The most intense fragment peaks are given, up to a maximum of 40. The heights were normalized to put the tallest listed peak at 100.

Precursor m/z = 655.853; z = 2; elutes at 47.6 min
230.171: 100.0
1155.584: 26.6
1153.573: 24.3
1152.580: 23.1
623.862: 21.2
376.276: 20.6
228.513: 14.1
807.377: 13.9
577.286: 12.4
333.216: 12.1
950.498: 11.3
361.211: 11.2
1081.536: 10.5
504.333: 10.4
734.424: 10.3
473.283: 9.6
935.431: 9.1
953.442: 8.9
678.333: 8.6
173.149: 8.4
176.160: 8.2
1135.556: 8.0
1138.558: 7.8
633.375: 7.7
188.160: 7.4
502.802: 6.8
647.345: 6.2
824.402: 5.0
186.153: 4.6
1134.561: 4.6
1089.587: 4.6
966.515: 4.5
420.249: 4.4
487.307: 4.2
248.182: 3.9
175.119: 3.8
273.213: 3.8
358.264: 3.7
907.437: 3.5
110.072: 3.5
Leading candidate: (+229.16)-MSETEQK(+229.16)
P(correct): 98%
Monoisotopic mass: 1309.6953 Da | Matched intensity: 53% | Bond coverage: 5 of 6 | Protein's organism: Saccharomyces cerevisiae | Observed mass: 1309.691 Da | Stretches of unproven order: S2-E3
Interpreted peaks:
230.171: 100.0 intact tag
1155.584: 26.6 none
1153.573: 24.3 none
1152.580: 23.1 none
623.862: 21.2 none
376.276: 20.6 y1
228.513: 14.1 none
807.377: 13.9 b5
577.286: 12.4 b3
333.216: 12.1 a1
950.498: 11.3 y6
361.211: 11.2 b1
1081.536: 10.5 none
504.333: 10.4 y2
734.424: 10.3 y4
473.283: 9.6 none
935.431: 9.1 b6
953.442: 8.9 none
678.333: 8.6 b4
173.149: 8.4 none
176.160: 8.2 none
1135.556: 8.0 none
1138.558: 7.8 none
633.375: 7.7 y3
188.160: 7.4 none
502.802: 6.8 none
647.345: 6.2 p-NH3++
824.402: 5.0 none
186.153: 4.6 none
1134.561: 4.6 none
1089.587: 4.6 none
966.515: 4.5 none
420.249: 4.4 a2
487.307: 4.2 y2-NH3
248.182: 3.9 none
175.119: 3.8 none
273.213: 3.8 none
358.264: 3.7 y1-H2O
907.437: 3.5 a6
110.072: 3.5 none

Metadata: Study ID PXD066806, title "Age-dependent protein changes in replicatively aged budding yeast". Species: Saccharomyces cerevisiae. Experimental condition: strain: BY4743 (diploid); material: isolated nuclei. Cleavage enzyme: trypsin. Recorded on Q Exactive.